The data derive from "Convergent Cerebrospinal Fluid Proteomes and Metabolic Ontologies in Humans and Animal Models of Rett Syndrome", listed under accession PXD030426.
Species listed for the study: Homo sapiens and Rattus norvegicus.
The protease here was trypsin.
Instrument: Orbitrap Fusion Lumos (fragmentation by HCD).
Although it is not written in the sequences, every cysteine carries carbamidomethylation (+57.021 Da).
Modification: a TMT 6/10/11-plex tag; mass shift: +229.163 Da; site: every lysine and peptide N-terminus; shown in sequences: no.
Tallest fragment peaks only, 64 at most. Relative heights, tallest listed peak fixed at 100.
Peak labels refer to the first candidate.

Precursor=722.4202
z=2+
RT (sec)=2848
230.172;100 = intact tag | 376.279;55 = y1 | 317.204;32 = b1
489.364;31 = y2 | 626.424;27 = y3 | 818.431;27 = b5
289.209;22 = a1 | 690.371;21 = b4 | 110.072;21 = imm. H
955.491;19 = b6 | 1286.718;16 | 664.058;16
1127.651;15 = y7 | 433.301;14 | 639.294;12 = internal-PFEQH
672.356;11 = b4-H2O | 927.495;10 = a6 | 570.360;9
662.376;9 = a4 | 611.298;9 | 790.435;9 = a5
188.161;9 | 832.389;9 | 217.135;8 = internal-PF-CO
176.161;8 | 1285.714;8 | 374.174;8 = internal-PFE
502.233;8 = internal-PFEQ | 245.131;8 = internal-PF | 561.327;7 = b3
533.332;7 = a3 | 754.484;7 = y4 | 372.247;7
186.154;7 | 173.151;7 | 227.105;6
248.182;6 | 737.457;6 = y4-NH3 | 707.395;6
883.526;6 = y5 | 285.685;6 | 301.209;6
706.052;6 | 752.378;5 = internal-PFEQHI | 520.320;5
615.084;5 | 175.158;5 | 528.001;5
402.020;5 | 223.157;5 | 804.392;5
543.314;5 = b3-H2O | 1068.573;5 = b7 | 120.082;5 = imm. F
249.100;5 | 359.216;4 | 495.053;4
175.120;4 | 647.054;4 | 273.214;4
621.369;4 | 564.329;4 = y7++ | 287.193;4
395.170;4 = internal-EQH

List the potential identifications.
SPFEQHIK (0.99)